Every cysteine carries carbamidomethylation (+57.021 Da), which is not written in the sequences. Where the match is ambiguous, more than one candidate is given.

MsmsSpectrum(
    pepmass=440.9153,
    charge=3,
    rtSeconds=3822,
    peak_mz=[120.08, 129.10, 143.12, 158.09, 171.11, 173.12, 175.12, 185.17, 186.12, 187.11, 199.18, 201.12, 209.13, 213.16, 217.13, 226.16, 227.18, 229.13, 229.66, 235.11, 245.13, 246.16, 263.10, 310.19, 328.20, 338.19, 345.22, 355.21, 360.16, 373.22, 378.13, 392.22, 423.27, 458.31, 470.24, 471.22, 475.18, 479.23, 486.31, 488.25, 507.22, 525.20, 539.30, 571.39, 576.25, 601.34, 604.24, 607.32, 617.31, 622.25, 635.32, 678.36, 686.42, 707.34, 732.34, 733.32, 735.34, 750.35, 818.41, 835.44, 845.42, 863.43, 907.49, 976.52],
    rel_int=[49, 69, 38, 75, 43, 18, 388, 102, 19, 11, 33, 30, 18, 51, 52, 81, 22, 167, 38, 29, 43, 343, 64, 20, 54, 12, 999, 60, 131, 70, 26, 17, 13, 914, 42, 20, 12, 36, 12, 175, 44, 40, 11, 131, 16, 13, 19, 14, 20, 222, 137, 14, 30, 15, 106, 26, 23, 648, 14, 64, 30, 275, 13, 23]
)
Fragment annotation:
345.22: y3
458.31: y4
750.35: b6
175.12: y1
246.16: y2
863.43: b7
622.25: internal PFDFD
488.25: b4
229.13: y2-NH3
635.32: b5
360.16: internal PFD
571.39: y5
732.34: b6-H2O
185.17: internal LV-CO
226.16: b2
158.09: y1-NH3
373.22: b3
263.10: internal FD
835.44: a7
355.21: b3-H2O
328.20: y3-NH3
217.13: internal PF-CO
213.16: internal LV
120.08: imm. F
507.22: internal PFDF
171.11: internal VA
245.13: internal PF
470.24: b4-H2O
525.20: internal FDFD
229.66: y4^2
143.12: internal VA-CO
199.18: internal IL-CO
845.42: b7-H2O
686.42: y6
235.11: internal FD-CO
733.32: b6-NH3
378.13: internal DFD
976.52: b8
735.34: internal PFDFDI
227.18: internal IL
617.31: b5-H2O
471.22: b4-NH3
209.13: b2-NH3
173.12: y3^2
607.32: a5
Best match: KPFDFDILVAR
Chance of being right: 0.99
Mods: none | Molecular formula: C63H97N15O16 | Precursor mass error: +0.2 ppm | Matched intensity: 94% | Cleavages seen: 9 of 10 | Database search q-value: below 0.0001 | Neutral mass: 1319.724 Da

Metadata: Species in the dataset: Sulfurospirillum multivorans and Sulfurospirillum cavolei NBRC 109482. Sample details: material: cells; extract: crude extract, short SDS gel cleanup. The peptides come from proteins digested with trypsin. Fragmentation was carried out by HCD, with Orbitrap Fusion as the instrument.